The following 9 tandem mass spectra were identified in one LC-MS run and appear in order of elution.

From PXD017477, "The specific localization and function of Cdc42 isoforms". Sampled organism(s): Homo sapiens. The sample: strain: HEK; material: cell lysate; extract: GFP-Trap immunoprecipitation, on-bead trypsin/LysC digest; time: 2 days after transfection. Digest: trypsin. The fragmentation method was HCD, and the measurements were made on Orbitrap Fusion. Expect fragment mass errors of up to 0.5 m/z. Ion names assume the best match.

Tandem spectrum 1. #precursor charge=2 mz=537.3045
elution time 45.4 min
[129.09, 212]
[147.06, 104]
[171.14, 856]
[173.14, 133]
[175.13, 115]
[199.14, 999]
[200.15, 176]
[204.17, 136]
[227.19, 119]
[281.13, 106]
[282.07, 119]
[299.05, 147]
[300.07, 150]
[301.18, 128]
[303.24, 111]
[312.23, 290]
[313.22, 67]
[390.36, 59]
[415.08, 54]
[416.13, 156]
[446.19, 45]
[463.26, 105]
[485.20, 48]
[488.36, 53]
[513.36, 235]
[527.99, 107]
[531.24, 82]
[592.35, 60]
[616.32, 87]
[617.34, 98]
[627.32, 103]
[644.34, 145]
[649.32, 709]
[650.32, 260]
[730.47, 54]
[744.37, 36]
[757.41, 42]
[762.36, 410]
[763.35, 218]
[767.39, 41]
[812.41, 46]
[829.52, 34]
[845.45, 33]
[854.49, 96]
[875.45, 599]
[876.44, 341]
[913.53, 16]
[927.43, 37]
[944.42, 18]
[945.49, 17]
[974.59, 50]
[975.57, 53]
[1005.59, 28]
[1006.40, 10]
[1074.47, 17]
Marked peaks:
- y1, 147.06
- y2, 204.17
- y3, 303.24
- y5, 463.26
- y6, 592.35
- y7, 649.32
- y8, 762.36
- y9, 875.45
- y10, 974.59
- b2, 199.14
- b3, 312.23
- b10, 927.43
- y1-H2O, 129.09
- y5-NH3, 446.19
- y8-H2O, 744.37
- a2, 171.14
- y7 isotope, 650.32
- y8 isotope, 763.35
- y9 isotope, 876.44
ID: VVLLGEGCVGK
Reliability: strong

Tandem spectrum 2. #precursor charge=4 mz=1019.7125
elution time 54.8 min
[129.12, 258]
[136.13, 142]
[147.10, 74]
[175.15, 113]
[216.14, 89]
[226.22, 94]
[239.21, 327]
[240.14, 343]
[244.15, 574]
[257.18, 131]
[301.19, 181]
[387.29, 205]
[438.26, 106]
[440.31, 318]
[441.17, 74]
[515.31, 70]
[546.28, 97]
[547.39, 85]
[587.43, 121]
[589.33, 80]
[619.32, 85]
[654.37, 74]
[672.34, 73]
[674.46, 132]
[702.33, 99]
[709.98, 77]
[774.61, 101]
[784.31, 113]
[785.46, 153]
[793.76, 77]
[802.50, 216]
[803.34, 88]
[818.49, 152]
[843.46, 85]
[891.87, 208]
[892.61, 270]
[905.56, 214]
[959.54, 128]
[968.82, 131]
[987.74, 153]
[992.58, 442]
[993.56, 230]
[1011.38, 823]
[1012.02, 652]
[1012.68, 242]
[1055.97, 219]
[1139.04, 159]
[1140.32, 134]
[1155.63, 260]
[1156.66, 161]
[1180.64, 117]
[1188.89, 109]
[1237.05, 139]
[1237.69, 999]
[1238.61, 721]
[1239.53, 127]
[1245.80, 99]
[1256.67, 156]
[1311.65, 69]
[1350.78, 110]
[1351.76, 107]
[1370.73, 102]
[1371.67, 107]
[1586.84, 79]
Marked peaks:
- y1, 147.10
- y2, 244.15
- y4, 440.31
- y5, 587.43
- y6, 674.46
- y8, 818.49
- y9, 905.56
- y10, 992.58
- y11, 1155.63
- y12, 1256.67
- y13, 1370.73
- y15, 1586.84
- y15^2+, 793.76
- b2, 257.18
- b8, 843.46
- b21^2+, 1139.04
- b22^2+, 1188.89
- b23^2+, 1245.80
- y2-H2O, 226.22
- b2-H2O, 239.21
- b2-NH3, 240.14
- y1-H2O or b2^2+, 129.12
- b23-NH3^2+ or b23-H2O^2+, 1237.05
- imm(Y), 136.13
- y4 isotope, 441.17
- y10 isotope, 993.56
- y11 isotope, 1156.66
- y13 isotope, 1371.67
ID: QKPATETSMNTASHSLCEQTMVNSENTYSSGSSFPVPK
Reliability: strong

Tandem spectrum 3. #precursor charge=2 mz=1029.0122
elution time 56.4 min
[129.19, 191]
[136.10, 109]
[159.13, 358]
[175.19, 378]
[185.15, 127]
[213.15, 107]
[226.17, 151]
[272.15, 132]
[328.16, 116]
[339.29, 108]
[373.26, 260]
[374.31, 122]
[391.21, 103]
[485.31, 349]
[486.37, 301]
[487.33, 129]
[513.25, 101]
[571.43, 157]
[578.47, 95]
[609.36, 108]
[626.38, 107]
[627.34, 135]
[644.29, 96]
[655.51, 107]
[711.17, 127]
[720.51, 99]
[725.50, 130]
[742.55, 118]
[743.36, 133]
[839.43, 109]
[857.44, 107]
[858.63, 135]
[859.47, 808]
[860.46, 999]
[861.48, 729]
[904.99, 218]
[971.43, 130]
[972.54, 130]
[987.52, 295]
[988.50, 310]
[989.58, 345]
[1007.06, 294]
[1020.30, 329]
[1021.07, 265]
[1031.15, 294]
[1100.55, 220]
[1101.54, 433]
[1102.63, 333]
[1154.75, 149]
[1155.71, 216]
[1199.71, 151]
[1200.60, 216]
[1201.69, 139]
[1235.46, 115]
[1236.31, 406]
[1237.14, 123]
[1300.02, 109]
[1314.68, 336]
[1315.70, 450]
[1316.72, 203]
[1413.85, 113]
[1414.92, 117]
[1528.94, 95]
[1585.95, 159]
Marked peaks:
- y1, 175.19
- y3, 391.21
- y6, 720.51
- y10, 1199.71
- y13, 1585.95
- b8, 858.63
- b9, 972.54
- a3, 272.15
- a4 or y3-H2O, 373.26
- precursor-H2O^2+, 1020.30
- imm(Y), 136.10
ID: LSVTATRENMAYTVECLR
Reliability: strong

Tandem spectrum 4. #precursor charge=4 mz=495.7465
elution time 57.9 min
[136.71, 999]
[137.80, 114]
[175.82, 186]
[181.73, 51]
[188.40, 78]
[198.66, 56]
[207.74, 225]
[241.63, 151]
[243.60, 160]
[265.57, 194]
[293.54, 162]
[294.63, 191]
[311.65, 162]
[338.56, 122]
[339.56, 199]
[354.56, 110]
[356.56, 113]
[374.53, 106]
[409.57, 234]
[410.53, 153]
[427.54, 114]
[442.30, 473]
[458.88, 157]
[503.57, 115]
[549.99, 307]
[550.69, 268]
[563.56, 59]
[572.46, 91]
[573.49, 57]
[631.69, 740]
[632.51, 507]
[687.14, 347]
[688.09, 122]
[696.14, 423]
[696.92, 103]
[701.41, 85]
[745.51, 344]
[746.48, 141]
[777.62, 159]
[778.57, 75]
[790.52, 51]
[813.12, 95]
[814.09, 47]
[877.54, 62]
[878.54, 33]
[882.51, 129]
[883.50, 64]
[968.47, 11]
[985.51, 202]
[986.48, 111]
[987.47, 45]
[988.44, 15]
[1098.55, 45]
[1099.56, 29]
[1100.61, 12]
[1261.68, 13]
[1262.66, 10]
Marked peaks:
- y3, 374.53
- y4, 503.57
- y6, 745.51
- y8, 985.51
- y10, 1261.68
- y10^2+, 631.69
- y11^2+, 696.14
- y12^2+, 777.62
- y13^2+, 813.12
- b4, 427.54
- y11-H2O^2+, 687.14
- b5-H2O, 572.46
- b6-H2O, 701.41
- y9^2+ or b9^2+, 549.99
- y7 or b7, 882.51
- y6 isotope, 746.48
- y8 isotope, 986.48
- y10 isotope, 1262.66
ID: QNIAYEYLCHLEEAKR
Reliability: strong

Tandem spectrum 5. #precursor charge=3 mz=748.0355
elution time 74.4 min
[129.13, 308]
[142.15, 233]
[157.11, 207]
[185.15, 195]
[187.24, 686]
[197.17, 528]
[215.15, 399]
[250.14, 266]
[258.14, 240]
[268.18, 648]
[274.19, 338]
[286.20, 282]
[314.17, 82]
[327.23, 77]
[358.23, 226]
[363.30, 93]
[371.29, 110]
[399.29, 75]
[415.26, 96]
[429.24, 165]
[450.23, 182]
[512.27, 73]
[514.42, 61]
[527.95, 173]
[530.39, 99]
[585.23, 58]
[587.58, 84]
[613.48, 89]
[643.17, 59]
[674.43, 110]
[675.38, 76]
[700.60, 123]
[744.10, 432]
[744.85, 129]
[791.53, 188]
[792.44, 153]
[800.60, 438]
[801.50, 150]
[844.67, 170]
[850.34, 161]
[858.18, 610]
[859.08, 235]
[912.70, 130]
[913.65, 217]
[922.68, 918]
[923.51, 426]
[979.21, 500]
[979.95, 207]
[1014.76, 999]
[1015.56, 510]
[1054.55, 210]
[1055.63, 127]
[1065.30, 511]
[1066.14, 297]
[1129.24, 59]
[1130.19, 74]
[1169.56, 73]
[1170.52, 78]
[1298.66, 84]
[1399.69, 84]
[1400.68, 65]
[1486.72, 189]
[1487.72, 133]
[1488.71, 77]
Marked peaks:
- y2, 250.14
- y3, 363.30
- y4, 450.23
- y5, 613.48
- y9, 1054.55
- y10, 1169.56
- y10^2+, 585.23
- y11, 1298.66
- y12, 1399.69
- y12^2+, 700.60
- y13, 1486.72
- y13^2+, 744.10
- y14^2+, 800.60
- y15^2+, 858.18
- y16^2+, 922.68
- y17^2+, 979.21
- y18^2+, 1014.76
- y19^2+, 1065.30
- b2, 215.15
- b3, 286.20
- b4, 399.29
- b6, 643.17
- y1-H2O, 129.13
- y14-H2O^2+, 791.53
- y16-H2O^2+, 913.65
- b2-H2O, 197.17
- b3-H2O, 268.18
- b11-H2O, 1170.52
- a2, 187.24
- a3, 258.14
- a4, 371.29
- y9 isotope, 1055.63
- y12 isotope, 1400.68
- y13 isotope, 1487.72
ID: ITALEDISTEDGDRLYSLCK
Reliability: strong

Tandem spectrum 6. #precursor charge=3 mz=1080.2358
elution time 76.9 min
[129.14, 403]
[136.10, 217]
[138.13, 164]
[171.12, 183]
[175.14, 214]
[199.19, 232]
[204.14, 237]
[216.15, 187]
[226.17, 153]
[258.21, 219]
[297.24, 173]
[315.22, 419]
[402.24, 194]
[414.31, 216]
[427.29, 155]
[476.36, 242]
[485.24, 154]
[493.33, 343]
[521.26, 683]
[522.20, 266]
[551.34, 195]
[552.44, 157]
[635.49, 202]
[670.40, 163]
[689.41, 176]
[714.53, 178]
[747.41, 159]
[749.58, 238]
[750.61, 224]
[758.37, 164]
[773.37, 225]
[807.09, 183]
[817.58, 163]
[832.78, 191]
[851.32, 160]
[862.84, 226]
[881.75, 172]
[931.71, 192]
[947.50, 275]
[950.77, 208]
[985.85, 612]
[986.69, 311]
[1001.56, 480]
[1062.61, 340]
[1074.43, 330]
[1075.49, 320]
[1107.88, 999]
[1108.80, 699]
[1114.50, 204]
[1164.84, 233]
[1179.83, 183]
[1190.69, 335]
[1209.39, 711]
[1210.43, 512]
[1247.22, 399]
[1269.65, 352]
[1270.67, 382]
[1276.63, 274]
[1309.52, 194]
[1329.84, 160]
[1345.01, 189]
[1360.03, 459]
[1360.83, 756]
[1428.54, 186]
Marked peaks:
- y1, 175.14
- y4, 402.24
- y9, 947.50
- y10, 1062.61
- y11, 1190.69
- y18^2+, 985.85
- y23^2+, 1247.22
- y26^2+, 1360.03
- y27^2+, 1428.54
- b5, 521.26
- b7, 689.41
- b13, 1269.65
- b13^2+, 635.49
- a5, 493.33
- precursor-H2O^3+, 1074.43
- b5 isotope, 522.20
ID: LAQAHPAGPPTLDPVNDLQLKDMSVVEGGLR
Reliability: strong
Modifications: none | Molecular formula: C141H232N40O45S | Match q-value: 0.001

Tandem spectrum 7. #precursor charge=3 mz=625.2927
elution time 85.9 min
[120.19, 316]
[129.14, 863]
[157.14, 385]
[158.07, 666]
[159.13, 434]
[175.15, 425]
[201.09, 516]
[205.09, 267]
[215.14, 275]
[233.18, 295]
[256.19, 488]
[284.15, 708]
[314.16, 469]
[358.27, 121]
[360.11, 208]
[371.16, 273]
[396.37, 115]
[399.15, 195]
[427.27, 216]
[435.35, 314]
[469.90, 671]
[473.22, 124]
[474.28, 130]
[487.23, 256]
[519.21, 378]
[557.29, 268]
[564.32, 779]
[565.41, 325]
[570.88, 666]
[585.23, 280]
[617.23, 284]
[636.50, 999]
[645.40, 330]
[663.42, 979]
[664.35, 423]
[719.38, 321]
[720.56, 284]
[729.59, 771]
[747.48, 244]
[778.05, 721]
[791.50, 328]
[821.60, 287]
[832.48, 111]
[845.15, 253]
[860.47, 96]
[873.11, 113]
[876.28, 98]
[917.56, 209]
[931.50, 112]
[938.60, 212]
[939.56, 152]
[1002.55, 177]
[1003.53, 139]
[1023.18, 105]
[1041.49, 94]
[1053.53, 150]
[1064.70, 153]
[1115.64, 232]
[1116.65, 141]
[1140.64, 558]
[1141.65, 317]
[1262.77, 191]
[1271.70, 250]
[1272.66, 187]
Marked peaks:
- y1, 175.15
- y3, 435.35
- y4, 564.32
- y5, 663.42
- y6, 791.50
- y6^2+, 396.37
- y7, 938.60
- y7^2+, 469.90
- y8, 1053.53
- y9, 1140.64
- y9^2+, 570.88
- y10, 1271.70
- y10^2+, 636.50
- y11^2+, 729.59
- y12^2+, 778.05
- y12^3+, 519.21
- y13^2+, 821.60
- y14^2+, 873.11
- b2, 233.18
- y1-H2O, 157.14
- b2-H2O, 215.14
- b4-H2O, 399.15
- b5-H2O, 585.23
- a2, 205.09
- imm(F), 120.19
- imm(W), 159.13
- y4 isotope, 565.41
- y5 isotope, 664.35
- y7 isotope, 939.56
- y9 isotope, 1141.65
- y10 isotope, 1272.66
ID: ECSPWMSDFKVEFLR
Reliability: strong

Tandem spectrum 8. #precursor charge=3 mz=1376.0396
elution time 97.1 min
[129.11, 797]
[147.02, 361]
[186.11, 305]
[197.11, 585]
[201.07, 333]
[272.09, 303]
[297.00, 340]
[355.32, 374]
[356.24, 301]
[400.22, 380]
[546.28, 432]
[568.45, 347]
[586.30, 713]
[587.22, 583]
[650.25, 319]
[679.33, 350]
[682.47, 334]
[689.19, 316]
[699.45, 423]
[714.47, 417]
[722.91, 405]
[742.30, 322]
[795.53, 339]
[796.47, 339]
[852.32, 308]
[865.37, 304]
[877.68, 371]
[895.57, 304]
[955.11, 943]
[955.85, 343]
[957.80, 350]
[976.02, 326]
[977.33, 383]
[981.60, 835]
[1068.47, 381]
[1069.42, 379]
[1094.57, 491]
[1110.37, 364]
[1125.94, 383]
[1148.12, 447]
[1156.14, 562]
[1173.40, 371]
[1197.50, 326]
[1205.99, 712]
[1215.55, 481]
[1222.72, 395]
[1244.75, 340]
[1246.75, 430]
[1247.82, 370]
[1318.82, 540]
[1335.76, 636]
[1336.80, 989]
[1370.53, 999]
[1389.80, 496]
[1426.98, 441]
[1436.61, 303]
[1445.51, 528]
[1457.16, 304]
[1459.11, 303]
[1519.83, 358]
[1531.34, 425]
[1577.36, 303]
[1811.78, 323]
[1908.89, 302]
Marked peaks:
- y1, 147.02
- y6, 852.32
- y8, 1068.47
- y9, 1197.50
- y15, 1811.78
- y16, 1908.89
- y16^2+, 955.11
- b3, 355.32
- b7, 795.53
- b9, 981.60
- b10, 1094.57
- b11, 1222.72
- b12, 1335.76
- b14, 1519.83
- y1-H2O, 129.11
ID: KIIPTLEEGLQLPSPTATSQLPLESDAVECLNYQHYK
Reliability: strong

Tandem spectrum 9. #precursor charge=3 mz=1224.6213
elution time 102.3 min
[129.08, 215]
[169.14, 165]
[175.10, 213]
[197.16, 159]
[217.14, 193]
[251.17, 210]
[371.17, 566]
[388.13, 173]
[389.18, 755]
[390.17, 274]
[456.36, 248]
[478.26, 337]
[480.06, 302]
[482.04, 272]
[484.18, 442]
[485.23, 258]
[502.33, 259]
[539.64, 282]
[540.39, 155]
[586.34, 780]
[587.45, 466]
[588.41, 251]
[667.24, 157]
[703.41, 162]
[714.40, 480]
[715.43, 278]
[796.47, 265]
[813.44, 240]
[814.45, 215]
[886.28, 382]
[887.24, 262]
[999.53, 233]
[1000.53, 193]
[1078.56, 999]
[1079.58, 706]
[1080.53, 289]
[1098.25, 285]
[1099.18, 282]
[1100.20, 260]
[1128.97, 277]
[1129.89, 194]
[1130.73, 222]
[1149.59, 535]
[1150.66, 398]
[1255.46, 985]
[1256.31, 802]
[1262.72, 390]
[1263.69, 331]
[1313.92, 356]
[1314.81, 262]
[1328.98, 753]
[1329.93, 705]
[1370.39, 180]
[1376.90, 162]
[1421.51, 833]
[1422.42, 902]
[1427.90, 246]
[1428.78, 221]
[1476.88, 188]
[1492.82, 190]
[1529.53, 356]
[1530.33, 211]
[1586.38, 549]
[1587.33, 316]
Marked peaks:
- y1, 175.10
- y9, 1078.56
- y10, 1149.59
- y11, 1262.72
- y22^2+, 1255.46
- y23^2+, 1328.98
- y23^3+, 886.28
- y25^2+, 1421.51
- y30^3+, 1128.97
- b4, 389.18
- b5, 502.33
- b7, 703.41
- b4-H2O, 371.17
- b5-H2O, 484.18
- b8-H2O, 813.44
- b10-NH3, 999.53
- b14-H2O, 1492.82
- b4 isotope, 390.17
- y9 isotope, 1079.58
- y10 isotope, 1150.66
- y11 isotope, 1263.69
ID: ATDTINSQGQFPSYLETVTKDILAPNLQWHAGR
Reliability: strong
Modifications: none | Molecular formula: C163H251N45O52 | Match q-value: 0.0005